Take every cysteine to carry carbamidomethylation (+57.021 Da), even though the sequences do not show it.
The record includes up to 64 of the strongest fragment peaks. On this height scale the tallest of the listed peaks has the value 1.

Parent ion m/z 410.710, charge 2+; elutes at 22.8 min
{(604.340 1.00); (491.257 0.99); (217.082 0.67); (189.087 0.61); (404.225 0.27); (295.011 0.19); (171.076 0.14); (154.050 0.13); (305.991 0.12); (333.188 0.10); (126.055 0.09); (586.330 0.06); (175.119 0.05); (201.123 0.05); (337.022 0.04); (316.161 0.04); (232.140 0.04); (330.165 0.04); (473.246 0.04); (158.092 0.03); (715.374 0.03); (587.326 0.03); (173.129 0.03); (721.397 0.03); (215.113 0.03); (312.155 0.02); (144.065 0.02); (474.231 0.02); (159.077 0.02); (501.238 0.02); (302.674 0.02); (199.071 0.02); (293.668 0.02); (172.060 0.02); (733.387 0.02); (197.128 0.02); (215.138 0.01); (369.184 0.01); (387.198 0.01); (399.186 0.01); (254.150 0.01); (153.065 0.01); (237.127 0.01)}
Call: SELSATGR
Estimated confidence: confident, 99%
Elemental formula: C32H57N11O14
Intensity explained: 83%
Bonds covered: 7 of 7
Protein's organism: Homo sapiens
Measured neutral mass: 819.405 Da
Annotation: 175.119 y1+, 232.140 y2+, 333.188 y3+, 404.225 y4+, 491.257 y5+, 604.340 y6+, 302.674 y6++, 733.387 y7+, 217.082 b2+, 330.165 b3+, 158.092 y1-NH3+, 215.113 y2-NH3+, 316.161 y3-NH3+, 387.198 y4-NH3+, 473.246 y5-H2O+, 474.231 y5-NH3+, 237.127 y5-H2O++, 586.330 y6-H2O+, 293.668 y6-H2O++, 715.374 y7-H2O+, 199.071 b2-H2O+, 312.155 b3-H2O+, 399.186 b4-H2O+, 189.087 a2+, 159.077 int(SA), 173.129 int(LS-CO), 201.123 int(LS)

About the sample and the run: The analysed material came from Homo sapiens. The fragmentation method was HCD.